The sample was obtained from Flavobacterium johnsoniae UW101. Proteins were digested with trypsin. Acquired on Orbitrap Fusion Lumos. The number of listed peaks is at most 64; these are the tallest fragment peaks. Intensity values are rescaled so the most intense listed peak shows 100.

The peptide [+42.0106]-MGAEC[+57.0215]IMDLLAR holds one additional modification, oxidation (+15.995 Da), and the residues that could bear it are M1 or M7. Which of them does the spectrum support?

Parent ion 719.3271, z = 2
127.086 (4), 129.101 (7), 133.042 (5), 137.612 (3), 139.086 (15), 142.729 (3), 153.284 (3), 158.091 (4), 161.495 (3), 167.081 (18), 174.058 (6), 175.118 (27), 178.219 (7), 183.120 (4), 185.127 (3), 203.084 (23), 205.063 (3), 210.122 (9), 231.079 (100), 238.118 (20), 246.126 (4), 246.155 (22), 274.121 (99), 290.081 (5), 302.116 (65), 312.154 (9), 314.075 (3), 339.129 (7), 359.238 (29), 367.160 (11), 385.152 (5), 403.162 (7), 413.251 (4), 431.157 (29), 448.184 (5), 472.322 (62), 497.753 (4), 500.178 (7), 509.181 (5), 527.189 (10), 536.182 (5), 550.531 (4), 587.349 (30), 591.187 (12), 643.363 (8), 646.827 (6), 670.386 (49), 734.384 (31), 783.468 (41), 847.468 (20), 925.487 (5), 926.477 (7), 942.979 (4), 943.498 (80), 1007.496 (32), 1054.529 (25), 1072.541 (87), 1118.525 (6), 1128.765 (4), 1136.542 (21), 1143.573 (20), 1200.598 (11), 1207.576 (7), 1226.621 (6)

Result: site M7, [+42.0106]-MGAEC[+57.0215]IM[+15.9949]DLLAR. Judged by b2 at 231.079, b3 at 302.116 and y8 at 1007.496, the fit is to M7 and not to M1.

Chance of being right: 90%
Annotation: {"231.079": "b2", "274.121": "a3", "1072.541": "y9-CH4SO", "943.498": "y8-CH4SO", "302.116": "b3", "472.322": "y4", "670.386": "y6-CH4SO", "783.468": "y7-CH4SO", "1007.496": "y8", "734.384": "y6", "587.349": "y5", "431.157": "b4", "359.238": "y3", "175.118": "y1", "203.084": "a2", "246.155": "y2", "1136.542": "y9", "847.468": "y7", "1143.573": "y10-CH4SO", "591.187": "b5", "1200.598": "y11-CH4SO", "403.162": "a4", "1207.576": "y10", "1118.525": "y9-H2O", "174.058": "b1", "536.182": "C[+57.0215]IM[+15.9949]D internal", "133.042": "imm. C(cam)", "290.081": "EC[+57.0215] internal", "158.091": "y1-NH3", "185.127": "LA internal"}